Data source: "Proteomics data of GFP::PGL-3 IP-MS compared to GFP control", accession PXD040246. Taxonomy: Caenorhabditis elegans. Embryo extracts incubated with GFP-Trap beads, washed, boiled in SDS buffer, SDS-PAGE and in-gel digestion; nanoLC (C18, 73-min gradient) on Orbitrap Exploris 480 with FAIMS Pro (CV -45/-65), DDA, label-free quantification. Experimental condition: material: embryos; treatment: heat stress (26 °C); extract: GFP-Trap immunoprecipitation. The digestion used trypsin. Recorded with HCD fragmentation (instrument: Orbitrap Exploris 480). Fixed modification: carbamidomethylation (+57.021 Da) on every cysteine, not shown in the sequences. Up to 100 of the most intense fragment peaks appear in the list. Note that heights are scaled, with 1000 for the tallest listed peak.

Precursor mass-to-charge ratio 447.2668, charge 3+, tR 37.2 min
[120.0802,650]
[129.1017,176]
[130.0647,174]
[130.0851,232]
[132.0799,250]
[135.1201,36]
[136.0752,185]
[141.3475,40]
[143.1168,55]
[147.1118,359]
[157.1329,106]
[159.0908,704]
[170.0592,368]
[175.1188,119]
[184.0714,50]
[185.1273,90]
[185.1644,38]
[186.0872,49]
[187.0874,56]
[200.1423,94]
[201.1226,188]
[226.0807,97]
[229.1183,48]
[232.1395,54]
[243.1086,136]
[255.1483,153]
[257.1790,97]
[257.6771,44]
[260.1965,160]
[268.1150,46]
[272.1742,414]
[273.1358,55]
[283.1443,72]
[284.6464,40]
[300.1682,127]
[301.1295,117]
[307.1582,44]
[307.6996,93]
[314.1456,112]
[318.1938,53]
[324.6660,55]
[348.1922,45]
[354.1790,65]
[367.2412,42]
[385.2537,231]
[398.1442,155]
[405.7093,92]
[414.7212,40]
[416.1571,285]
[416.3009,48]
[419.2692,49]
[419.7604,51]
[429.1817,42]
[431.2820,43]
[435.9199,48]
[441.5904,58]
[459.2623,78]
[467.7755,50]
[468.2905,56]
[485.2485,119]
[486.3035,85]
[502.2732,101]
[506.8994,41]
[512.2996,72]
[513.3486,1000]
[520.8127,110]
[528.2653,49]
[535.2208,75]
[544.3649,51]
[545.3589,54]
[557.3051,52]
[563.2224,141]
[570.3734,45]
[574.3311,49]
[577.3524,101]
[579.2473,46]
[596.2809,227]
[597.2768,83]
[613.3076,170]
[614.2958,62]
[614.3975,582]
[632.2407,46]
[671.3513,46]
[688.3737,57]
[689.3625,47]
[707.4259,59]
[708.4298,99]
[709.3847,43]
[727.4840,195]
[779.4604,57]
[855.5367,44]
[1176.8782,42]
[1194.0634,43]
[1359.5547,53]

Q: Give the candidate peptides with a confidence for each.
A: WLANQLTPLRK
Assignment confidence: 0.99
Not ruled out: none

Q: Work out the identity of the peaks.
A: y1 +K = 147.1118, y3 +LR = 416.3009, y4 +P = 513.3486, y4 2+ = 257.1790, y5 +T = 614.3975, y5 2+ = 307.6996, y6 +L = 727.4840, y7 +Q = 855.5367, y9 2+ +AN = 520.8127, y10 2+ +L = 577.3524, b2 +WL = 300.1682, b4 +AN = 485.2485, b5 +Q = 613.3076, y1-H2O = 129.1017, y1-NH3 = 130.0851, y3-NH3 2+ = 200.1423, y7-H2O 2+ = 419.2692, y7-NH3 2+ = 419.7604, y9-NH3 2+ = 512.2996, b5-NH3 = 596.2809, a2 = 272.1742, prec-NH3 3+ = 441.5904, internal-LA-CO = 157.1329, internal-LA = 185.1273, internal-AN = 186.0872, internal-NQ = 243.1086, internal-ANQ = 314.1456, internal-PLR = 367.2412, internal-TPLR = 468.2905, immonium W = 159.0908

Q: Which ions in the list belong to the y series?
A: y1, y3, y4, y5, y6, y7, y9 and y10.

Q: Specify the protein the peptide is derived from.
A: Probable DNA polymerase epsilon subunit 2 (pole-2, Q19196), residues 333 to 343.

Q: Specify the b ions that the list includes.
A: b2, b4 and b5.

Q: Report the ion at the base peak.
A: That peak, m/z 513.3486, is y4: the last 4 residues (PLRK), charge 1+.